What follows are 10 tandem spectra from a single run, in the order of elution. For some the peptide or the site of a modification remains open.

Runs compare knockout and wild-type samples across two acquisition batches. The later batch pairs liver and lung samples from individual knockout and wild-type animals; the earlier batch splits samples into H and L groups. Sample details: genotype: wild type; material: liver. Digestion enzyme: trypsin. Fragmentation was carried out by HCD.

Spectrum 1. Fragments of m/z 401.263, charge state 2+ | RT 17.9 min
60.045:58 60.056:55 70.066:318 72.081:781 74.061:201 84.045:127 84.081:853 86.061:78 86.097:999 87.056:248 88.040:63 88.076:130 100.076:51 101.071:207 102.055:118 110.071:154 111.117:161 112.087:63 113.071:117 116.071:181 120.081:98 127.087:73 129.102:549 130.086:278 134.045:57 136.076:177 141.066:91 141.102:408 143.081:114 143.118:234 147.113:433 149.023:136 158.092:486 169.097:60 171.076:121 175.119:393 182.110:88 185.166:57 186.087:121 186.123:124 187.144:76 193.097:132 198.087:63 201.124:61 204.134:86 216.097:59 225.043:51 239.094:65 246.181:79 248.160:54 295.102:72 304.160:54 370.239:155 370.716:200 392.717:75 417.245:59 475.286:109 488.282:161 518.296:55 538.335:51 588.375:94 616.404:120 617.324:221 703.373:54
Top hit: unassigned
Neutral mass: 800.511 Da

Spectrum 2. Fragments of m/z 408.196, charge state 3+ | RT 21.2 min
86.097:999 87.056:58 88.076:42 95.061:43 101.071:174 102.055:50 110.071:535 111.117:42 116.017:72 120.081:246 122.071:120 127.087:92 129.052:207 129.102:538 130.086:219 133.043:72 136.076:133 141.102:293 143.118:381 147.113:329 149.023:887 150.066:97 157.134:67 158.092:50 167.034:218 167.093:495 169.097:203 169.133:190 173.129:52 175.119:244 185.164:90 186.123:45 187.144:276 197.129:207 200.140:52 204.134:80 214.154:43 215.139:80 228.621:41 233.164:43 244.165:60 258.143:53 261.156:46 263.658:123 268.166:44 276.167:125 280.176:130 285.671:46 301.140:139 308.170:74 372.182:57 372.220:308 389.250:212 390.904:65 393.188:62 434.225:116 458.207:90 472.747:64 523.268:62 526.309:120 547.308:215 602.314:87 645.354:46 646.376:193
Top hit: [+57.0215]-HIGDGC[+57.0215]HLTR
Probability: 45%
Other contenders: H[+57.0215]IGDGC[+57.0215]HLTR, probability 25%; another sequence or form, probability 30%
Neutral mass: 1221.566 Da
Identified fragments for the first candidate: {"imm(L/I)": 86.097, "imm(H)": 110.071, "imm(C(cam))": 133.043, "y1-NH3": 158.092, "a1": 167.093, "y1": 175.119, "y3-H2O++": 186.123, "y4++": 263.658, "y2": 276.167, "a2": 280.176, "b2": 308.170, "y6++": 372.182, "y3-NH3": 372.220, "y3": 389.250, "y8++": 458.207, "y4": 526.309}

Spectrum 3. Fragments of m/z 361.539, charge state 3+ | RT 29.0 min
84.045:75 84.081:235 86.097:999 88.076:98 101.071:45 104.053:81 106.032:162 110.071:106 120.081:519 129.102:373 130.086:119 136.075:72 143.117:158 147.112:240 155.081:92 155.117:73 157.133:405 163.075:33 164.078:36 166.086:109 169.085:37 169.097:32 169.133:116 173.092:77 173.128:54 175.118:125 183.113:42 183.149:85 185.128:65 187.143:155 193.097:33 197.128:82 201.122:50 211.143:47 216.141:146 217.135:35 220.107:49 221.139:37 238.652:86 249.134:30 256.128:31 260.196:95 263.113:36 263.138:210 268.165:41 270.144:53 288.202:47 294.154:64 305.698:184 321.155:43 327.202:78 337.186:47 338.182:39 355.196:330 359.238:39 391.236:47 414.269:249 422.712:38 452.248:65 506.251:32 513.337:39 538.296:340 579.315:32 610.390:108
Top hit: [+57.0215]-VHPISTMIK
Probability: 60%
Other contenders: VH[+57.0215]PISTMIK, probability 10%; another sequence or form, probability 30%
Neutral mass: 1081.595 Da
Identified fragments for the first candidate: {"imm(K-NH3)": 84.081, "imm(L/I)": 86.097, "imm(M)": 104.053, "imm(H)": 110.071, "a1": 129.102, "y1-NH3": 130.086, "y1": 147.112, "y2": 260.196, "b2": 294.154, "y3": 391.236, "y5": 579.315}

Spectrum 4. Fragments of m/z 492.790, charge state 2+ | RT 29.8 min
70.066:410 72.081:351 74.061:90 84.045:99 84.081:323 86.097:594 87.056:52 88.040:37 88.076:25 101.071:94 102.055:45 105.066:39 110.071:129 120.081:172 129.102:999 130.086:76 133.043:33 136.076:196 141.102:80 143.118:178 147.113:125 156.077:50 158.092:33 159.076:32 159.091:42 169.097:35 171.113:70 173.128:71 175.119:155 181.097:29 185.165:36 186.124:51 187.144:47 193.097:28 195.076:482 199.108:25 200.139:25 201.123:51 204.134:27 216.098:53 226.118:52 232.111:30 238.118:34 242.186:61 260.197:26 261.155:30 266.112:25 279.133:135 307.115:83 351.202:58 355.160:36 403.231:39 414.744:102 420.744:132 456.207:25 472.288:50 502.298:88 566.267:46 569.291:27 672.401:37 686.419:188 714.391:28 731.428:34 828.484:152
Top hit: [+57.0215]-VPQETLLK
Probability: 50%
Other contenders: another sequence or form, probability 50%
Neutral mass: 983.565 Da
Identified fragments: {"imm(P)": 70.066, "imm(V)": 72.081, "imm(T)": 74.061, "imm(E-H2O)": 84.045, "imm(K-NH3)": 84.081, "imm(L/I)": 86.097, "imm(Q)": 101.071, "imm(E)": 102.055, "a1": 129.102, "y1-NH3": 130.086, "y1": 147.113, "int. PQ": 226.118, "y2-H2O": 242.186, "y2": 260.197, "int. PQE": 355.160, "y7++": 414.744, "int. PQET": 456.207, "int. PQETL": 569.291, "y6": 731.428, "y7": 828.484}

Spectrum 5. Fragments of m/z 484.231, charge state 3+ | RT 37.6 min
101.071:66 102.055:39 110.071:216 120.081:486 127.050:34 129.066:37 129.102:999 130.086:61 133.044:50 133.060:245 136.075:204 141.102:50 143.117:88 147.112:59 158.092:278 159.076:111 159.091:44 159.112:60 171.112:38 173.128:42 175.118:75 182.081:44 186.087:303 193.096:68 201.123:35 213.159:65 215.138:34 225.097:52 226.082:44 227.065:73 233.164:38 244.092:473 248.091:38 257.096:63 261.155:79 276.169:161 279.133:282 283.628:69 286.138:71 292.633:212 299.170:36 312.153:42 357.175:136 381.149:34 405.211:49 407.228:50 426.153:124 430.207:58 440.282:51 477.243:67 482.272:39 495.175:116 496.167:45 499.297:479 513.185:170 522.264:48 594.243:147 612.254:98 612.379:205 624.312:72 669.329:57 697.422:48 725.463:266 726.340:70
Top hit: C[+57.0215]QHSVLGDFKPY
Probability: 99%
Neutral mass: 1449.671 Da; Cleavage: one end was not made by the enzyme
Identified fragments: {"imm(Q)": 101.071, "imm(H)": 110.071, "imm(F)": 120.081, "a1": 133.044, "imm(Y)": 136.075, "y1": 182.081, "b4-H2O++": 248.091, "b4++": 257.096, "y2": 279.133, "int. LGD": 286.138, "y3": 407.228, "b3": 426.153, "b4-H2O": 495.175, "b4": 513.185, "b5-H2O": 594.243, "b5": 612.254, "y6": 726.340}

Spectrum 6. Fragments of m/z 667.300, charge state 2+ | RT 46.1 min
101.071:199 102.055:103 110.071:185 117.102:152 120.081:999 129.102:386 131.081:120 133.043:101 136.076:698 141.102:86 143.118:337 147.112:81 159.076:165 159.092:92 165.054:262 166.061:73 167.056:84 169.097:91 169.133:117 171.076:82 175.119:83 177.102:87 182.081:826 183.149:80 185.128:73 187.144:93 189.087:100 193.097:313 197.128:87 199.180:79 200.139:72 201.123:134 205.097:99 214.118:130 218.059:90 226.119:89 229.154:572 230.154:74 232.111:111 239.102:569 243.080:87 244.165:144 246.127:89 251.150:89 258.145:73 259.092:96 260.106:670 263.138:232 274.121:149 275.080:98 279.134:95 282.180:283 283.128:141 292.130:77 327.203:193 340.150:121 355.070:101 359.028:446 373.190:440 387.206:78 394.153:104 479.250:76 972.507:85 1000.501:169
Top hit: VC[+57.0215]LIGC[+57.0215]GFSTGY
Probability: 70%
Other contenders: another sequence or form, probability 30%
Neutral mass: 1332.585 Da
Identified fragments: {"imm(F)": 120.081, "imm(C(cam))": 133.043, "imm(Y)": 136.076, "y1": 182.081, "a2": 232.111, "y2": 239.102, "b2": 260.106, "int. GFS-H2O": 274.121, "int. GC[+57.0215]G": 275.080, "int. GFS": 292.130, "y3": 340.150, "b3": 373.190, "int. C[+57.0215]LI": 387.206}

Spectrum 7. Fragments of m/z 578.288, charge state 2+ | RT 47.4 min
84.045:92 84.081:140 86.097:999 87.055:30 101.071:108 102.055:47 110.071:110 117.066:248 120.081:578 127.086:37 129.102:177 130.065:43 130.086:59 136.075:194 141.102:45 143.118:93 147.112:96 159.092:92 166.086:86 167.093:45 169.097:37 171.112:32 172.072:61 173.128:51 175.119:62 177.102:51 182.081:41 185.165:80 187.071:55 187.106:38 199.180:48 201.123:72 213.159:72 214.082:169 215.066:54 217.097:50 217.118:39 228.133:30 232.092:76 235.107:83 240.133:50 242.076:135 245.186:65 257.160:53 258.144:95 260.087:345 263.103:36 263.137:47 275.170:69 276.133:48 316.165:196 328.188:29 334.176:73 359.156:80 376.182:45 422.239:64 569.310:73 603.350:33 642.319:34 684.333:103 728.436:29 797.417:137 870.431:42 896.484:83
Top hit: [+57.0215]-SDVLDFFQK
Probability: 70%
Other contenders: another sequence or form, probability 30%
Neutral mass: 1154.561 Da
Identified fragments: {"imm(Q-NH3)": 84.045, "imm(K-NH3)": 84.081, "imm(L/I)": 86.097, "imm(Q)": 101.071, "a1": 117.066, "imm(F)": 120.081, "y1-H2O": 129.102, "y1-NH3": 130.086, "y1": 147.112, "int. VL-CO": 185.165, "int. VL": 213.159, "a2": 232.092, "int. DF-CO": 235.107, "b2-H2O": 242.076, "y2-H2O": 257.160, "y2-NH3": 258.144, "b2": 260.087, "int. DF": 263.103, "y2": 275.170, "int. FQ": 276.133, "int. DVL": 328.188, "b3": 359.156, "int. LDF": 376.182, "y3": 422.239, "y4": 569.310, "y5": 684.333, "y6": 797.417, "y7": 896.484}

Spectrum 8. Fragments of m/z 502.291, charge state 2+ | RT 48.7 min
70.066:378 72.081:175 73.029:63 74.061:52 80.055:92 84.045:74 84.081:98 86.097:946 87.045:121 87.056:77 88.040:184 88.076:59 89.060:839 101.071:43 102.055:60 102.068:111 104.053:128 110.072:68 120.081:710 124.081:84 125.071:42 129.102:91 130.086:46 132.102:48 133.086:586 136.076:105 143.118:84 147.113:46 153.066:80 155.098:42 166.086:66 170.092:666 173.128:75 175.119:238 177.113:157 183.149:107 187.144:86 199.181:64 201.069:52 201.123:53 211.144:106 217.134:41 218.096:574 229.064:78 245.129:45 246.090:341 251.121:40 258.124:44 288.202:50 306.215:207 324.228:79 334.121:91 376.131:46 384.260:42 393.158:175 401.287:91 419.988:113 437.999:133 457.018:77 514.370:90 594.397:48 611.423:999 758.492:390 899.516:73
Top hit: NMFPILLR
Probability: 99%
Neutral mass: 1002.567 Da; Cleavage: one end was not made by the enzyme
Identified fragments: {"imm(P)": 70.066, "imm(L/I)": 86.097, "a1": 87.056, "imm(M)": 104.053, "imm(F)": 120.081, "y1": 175.119, "int. PI-CO": 183.149, "int. PI": 211.144, "int. FP-CO": 217.134, "a2": 218.096, "b2-NH3": 229.064, "int. FP": 245.129, "b2": 246.090, "y2": 288.202, "y5++": 306.215, "int. PIL": 324.228, "b3-NH3": 376.131, "y3-NH3": 384.260, "b3": 393.158, "y3": 401.287, "y4": 514.370, "y5-NH3": 594.397, "y5": 611.423, "y6": 758.492}

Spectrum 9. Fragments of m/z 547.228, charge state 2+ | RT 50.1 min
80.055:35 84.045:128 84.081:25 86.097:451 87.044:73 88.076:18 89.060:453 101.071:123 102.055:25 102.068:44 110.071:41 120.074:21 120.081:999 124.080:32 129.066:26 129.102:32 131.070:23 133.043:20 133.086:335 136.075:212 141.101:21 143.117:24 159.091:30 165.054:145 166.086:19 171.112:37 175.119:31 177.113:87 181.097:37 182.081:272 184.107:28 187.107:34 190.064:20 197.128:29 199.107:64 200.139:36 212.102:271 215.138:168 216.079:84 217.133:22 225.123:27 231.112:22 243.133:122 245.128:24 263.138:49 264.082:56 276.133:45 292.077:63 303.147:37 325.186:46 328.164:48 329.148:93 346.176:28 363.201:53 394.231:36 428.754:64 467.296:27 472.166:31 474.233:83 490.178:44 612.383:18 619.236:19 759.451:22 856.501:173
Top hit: C[+57.0215]MPTFQFY
Probability: 60%
Other contenders: another sequence or form, probability 40%
Neutral mass: 1092.441 Da
Identified fragments: {"imm(Q-NH3)": 84.045, "imm(Q)": 101.071, "imm(F)": 120.081, "a1": 133.043, "imm(Y)": 136.075, "y1": 182.081, "a2": 264.082, "b2": 292.077, "int. PTF-H2O": 328.164, "y2": 329.148, "int. PTF": 346.176, "b4-H2O": 472.166, "int. PTFQ": 474.233, "b4": 490.178, "b5-H2O": 619.236}

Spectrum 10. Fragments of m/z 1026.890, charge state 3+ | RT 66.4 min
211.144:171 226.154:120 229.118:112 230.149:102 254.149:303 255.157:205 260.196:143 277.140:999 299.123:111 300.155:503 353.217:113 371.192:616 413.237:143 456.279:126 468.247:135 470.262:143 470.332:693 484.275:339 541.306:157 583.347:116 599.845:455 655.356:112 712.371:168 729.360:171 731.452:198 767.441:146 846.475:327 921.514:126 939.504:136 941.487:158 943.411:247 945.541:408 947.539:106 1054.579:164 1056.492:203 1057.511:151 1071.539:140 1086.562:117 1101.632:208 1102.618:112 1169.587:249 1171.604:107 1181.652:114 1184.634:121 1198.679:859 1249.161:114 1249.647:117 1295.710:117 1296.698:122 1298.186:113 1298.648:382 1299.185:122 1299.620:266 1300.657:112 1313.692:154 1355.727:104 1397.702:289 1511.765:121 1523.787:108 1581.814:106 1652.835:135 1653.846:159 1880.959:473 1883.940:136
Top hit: ADIALVELLYH[+57.0215]VEELDPGVVDNFPLLK
Probability: 55%
Other contenders: ADIALVELLYHVE[+57.0215]ELDPGVVDNFPLLK, probability 5%; another sequence or form, probability 40%
Neutral mass: 3077.648 Da
Identified fragments for the first candidate: {"int. PL": 211.144, "int. DI": 229.118, "int. PGV": 254.149, "y2": 260.196, "b3": 300.155, "int. PGVV": 353.217, "b4": 371.192, "int. DIAL": 413.237, "a5": 456.279, "int. PGVVD": 468.247, "y4": 470.332, "b5": 484.275, "b6": 583.347, "y11++": 599.845, "y6": 731.452, "y7": 846.475, "y8": 945.541, "b10": 1101.632, "y11-NH3": 1181.652, "y11": 1198.679, "b11": 1295.710, "y12-NH3": 1296.698, "y22++": 1298.186, "y12": 1313.692, "b13": 1523.787, "b14": 1652.835, "b14 isotope": 1653.846, "b16": 1880.959}